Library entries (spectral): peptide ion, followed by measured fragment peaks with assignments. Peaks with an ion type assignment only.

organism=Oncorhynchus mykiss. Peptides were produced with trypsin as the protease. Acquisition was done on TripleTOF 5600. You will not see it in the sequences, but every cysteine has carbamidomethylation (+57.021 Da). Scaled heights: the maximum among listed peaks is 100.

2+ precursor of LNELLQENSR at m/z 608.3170
200.140|9 [a2];
211.105|5 [b2-NH3];
228.135|17 [b2];
242.147|9 [int LQ];
340.152|11 [b3-NH3];
357.177|34 [b3];
376.189|10 [y3];
453.231|9 [b4-NH3];
470.253|18 [b4];
505.232|19 [y4];
616.273|12 [y5-NH3];
633.296|53 [y5];
746.388|100 [y6];
859.452|28 [y7];
970.476|5 [y8-H2O];
988.494|33 [y8];
1085.502|4 [y9-NH3];
1102.569|14 [y9]
Certainty: 99%

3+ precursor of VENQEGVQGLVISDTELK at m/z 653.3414
203.067|7 [int SD];
260.198|7 [y2];
270.183|6 [int GLV];
304.113|7 [int SDT];
372.151|7 [int ENQ];
471.220|16 [b4];
490.288|18 [y4];
605.313|17 [y5];
640.258|9 [b6-NH3];
657.283|11 [b6];
692.342|100 [y6];
739.334|9 [b7-NH3];
805.433|96 [y7];
904.493|69 [y8];
924.408|15 [b9-NH3];
941.434|30 [b9];
1036.515|14 [b10-H2O];
1037.504|1 [b10-NH3];
1054.503|6 [b10];
1074.605|28 [y10];
1135.559|4 [b11-H2O];
1153.583|6 [b11]
Certainty: 99%

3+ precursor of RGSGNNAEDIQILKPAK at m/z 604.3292
218.154|7 [y2];
245.077|13 [int ED];
315.203|64 [y3];
316.124|10 [int GSGN];
329.151|13 [b7²⁺];
355.234|17 [int IQI];
443.300|41 [y4];
472.220|17 [b5];
556.381|55 [y5];
586.264|55 [b6];
657.303|55 [b7];
669.464|39 [y6];
797.521|48 [y7];
901.382|100 [b9];
910.605|14 [y8];
1008.611|7 [y9-NH3];
1014.452|31 [b10];
1137.656|10 [y10-NH3];
1142.515|31 [b11];
1154.684|13 [y10]
Certainty: 99%

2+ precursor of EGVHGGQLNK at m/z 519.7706
244.133|6 [y2-NH3];
261.158|16 [y2];
377.200|23 [y7²⁺];
380.165|9 [int HGGQ];
405.186|11 [b4-H2O];
423.192|9 [b4];
426.746|5 [y8²⁺];
455.249|7 [y9²⁺];
462.203|7 [b5-H2O];
480.217|5 [b5];
510.765|66 [parent-H2O²⁺];
511.260|7 [parent-NH3²⁺];
537.239|5 [b6];
559.330|4 [y5];
599.311|3 [y6-NH3];
616.337|36 [y6];
637.309|3 [a7];
647.291|11 [b7-H2O];
665.294|17 [b7];
753.401|19 [y7];
760.372|12 [b8-H2O];
778.392|15 [b8];
875.409|5 [b9-NH3];
892.447|8 [y9-NH3];
909.505|2 [y9];
1038.530|100 [parent]
Certainty: 99%